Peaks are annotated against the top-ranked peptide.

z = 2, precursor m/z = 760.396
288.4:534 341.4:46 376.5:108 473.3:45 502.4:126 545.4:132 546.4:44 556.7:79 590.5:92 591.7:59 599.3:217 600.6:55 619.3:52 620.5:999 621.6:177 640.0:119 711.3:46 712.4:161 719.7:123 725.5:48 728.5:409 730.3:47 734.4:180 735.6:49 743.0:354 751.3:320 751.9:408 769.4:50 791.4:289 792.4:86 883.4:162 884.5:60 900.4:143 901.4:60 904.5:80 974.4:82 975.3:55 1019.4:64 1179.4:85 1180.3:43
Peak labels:
341.4 → b3
376.5 → y1
473.3 → a4
590.5 → y8^2
599.3 → b5-NH3
620.5 → y3
621.6 → y3 isotope
640.0 → y9^2
711.3 → b6-H2O
712.4 → b6-NH3
734.4 → y4
751.3 → p-H2O^2
769.4 → b7-NH3
791.4 → y5
792.4 → y5 isotope
883.4 → b8-NH3
884.5 → b8-NH3 isotope
900.4 → b8
901.4 → b8 isotope
904.5 → y6
1019.4 → y7
1179.4 → y8
1180.3 → y8 isotope
Best match: QLVC[+57.0215]DLGNPM[+15.9949]K[+229.1629]
Confidence: strong
Other possibilities: nothing close
Calculated mass: 1518.7737 Da | Intensity explained: 58% | Cleavages seen: 8 of 10 | Protein match: Integrin alpha-5 (Itga5, P11688) | Protein positions: 731-741 | Observed mass: 1518.777 Da

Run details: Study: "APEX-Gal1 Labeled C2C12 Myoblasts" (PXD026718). Biological source: Mus musculus. For digestion, trypsin was used. The measurements used Orbitrap Fusion as the mass spectrometer and CID for fragmentation. Fragments were measured at unit resolution, so match them within 0.5 m/z.